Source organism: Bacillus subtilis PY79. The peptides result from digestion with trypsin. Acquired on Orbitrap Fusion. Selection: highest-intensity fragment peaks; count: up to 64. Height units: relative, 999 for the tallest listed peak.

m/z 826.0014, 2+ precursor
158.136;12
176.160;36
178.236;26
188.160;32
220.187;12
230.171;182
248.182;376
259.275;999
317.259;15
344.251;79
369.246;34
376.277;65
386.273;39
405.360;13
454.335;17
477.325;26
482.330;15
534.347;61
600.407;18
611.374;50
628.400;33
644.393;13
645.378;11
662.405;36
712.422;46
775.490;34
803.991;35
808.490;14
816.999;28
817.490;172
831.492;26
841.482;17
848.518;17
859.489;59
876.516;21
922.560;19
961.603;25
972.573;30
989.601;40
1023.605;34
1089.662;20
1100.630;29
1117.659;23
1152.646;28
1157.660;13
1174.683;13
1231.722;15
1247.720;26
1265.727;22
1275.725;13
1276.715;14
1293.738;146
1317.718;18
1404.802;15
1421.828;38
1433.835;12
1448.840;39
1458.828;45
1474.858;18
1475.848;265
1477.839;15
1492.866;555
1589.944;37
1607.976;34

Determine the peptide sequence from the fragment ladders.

At charge 2+, a precursor m/z of 826.0014 gives a neutral mass of 1649.988 Da.

Series: y; read from: C-terminus; start: water plus a proton (19.018):
y1 376.277: +357.259 = K(+229.16)
y2 477.325: +101.048 = T
y3 534.347: +57.022 = G
y4 662.405: +128.058 = Q
y5 775.490: +113.085 = L/I
y6 922.560: +147.070 = F
y7 1023.605: +101.045 = T
y8 1152.646: +129.041 = E
y9 1265.727: +113.081 = L/I
The gap from the last y ion to the whole peptide (MH+) is 385.27, which corresponds to R with the terminal +229.16

Reading the b ions from the N-terminus, with a proton (1.007) as the start:
b1 386.273: +385.266 = R with the terminal +229.16
b3 628.400: +242.127 = perhaps E + L/I (order unknown)
b5 876.516: +248.116 = perhaps F + T (order unknown)
b6 989.601: +113.085 = L/I
b7 1117.659: +128.058 = Q
b8 1174.683: +57.024 = G
b9 1275.725: +101.042 = T
What is left from the last b ion to MH+ less water: 357.26 = K(+229.16)

Result: (tmt)-RLETFLQGTK(tmt), 1649.987 Da (calculated). The masses do not tell L from I, so that choice is not read from the ladders.

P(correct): 0.99
Fragment annotation:
m/z 230.171: intact tag
m/z 376.277: y1
m/z 386.273: b1
m/z 477.325: y2
m/z 482.330: b2-NH3
m/z 534.347: y3
m/z 600.407: a3
m/z 611.374: b3-NH3
m/z 628.400: b3
m/z 644.393: y4-H2O
m/z 645.378: y4-NH3
m/z 662.405: y4
m/z 712.422: b4-NH3
m/z 775.490: y5
m/z 816.999: precursor-H2O^2+
m/z 817.490: precursor-NH3^2+
m/z 848.518: a5
m/z 859.489: b5-NH3
m/z 876.516: b5
m/z 922.560: y6
m/z 961.603: a6
m/z 972.573: b6-NH3
m/z 989.601: b6
m/z 1023.605: y7
m/z 1089.662: a7
m/z 1100.630: b7-NH3
m/z 1117.659: b7
m/z 1152.646: y8
m/z 1157.660: b8-NH3
m/z 1174.683: b8
m/z 1247.720: y9-H2O
m/z 1265.727: y9
m/z 1275.725: b9